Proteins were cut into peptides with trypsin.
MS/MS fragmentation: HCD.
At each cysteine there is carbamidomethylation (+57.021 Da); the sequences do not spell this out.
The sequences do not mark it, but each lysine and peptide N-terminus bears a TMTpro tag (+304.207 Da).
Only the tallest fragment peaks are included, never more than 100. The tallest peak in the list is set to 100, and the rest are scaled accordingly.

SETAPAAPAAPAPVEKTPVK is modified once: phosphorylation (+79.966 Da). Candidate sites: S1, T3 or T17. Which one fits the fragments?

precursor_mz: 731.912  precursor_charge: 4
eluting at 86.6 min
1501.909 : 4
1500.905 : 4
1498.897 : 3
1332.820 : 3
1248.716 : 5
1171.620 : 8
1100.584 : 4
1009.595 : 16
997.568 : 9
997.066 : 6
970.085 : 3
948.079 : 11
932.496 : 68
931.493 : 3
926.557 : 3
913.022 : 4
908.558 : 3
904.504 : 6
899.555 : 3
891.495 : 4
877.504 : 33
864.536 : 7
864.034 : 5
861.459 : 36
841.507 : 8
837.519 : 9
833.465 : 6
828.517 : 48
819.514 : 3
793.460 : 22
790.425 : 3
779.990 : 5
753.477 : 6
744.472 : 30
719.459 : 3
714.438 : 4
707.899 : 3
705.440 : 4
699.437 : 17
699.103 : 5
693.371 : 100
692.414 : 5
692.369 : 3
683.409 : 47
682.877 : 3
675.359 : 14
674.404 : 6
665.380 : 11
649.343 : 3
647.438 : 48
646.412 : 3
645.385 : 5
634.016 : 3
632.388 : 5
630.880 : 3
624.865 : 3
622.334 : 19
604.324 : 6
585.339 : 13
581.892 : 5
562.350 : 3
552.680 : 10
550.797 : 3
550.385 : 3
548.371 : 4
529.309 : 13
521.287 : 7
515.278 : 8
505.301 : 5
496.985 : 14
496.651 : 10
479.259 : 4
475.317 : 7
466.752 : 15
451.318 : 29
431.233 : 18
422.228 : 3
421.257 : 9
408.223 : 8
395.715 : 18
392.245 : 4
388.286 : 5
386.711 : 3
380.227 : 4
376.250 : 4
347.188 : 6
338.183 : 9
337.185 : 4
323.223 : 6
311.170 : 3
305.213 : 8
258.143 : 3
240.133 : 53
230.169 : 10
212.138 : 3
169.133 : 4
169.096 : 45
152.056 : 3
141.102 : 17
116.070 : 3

The ions b4 at 693.371, b6 at 861.459 and b7 at 932.496 fit T17 and not T3. Evidence: b4 at 693.371, b6 at 861.459 and b7 at 932.496. Fits T17. Does not fit S1. Answer: T17 (SETAPAAPAAPAPVEKT[Phospho]PVK).

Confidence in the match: 0.99
Labelled peaks: 693.371 = b4, 932.496 = b7, 240.133 = int. APA, 828.517 = y10-H3PO4++, 647.438 = y3, 169.096 = int. AP, 861.459 = b6, 877.504 = y10++, 744.472 = y8-H3PO4++, 451.318 = y1, 793.460 = y8++, 622.334 = b3, 141.102 = int. AP-CO, 675.359 = b4-H2O, 585.339 = y10+++, 529.309 = y8+++, 948.079 = y13-H3PO4++, 665.380 = a4, 997.568 = y13++ iso1, 305.213 = cleaved tag, 408.223 = int. PAAPA, 1171.620 = b10, 864.536 = y11-H3PO4++ iso1, 521.287 = b2, 604.324 = b3-H2O, 904.504 = y11-NH3++, 997.066 = y13++, 833.465 = a6, 864.034 = y11-H3PO4++, 581.892 = y5-H3PO4++, 779.990 = y9-H3PO4++, 1100.584 = b9, 392.245 = b1, 479.259 = int. PAAPAA, 337.185 = int. PAAP, 913.022 = y11++, 630.880 = y5++, 790.425 = b5, 926.557 = int. PAPVEK, 646.412 = y6-H3PO4++, 550.385 = y2, 311.170 = int. APAA, 899.555 = y12-H3PO4++, 562.350 = int. EK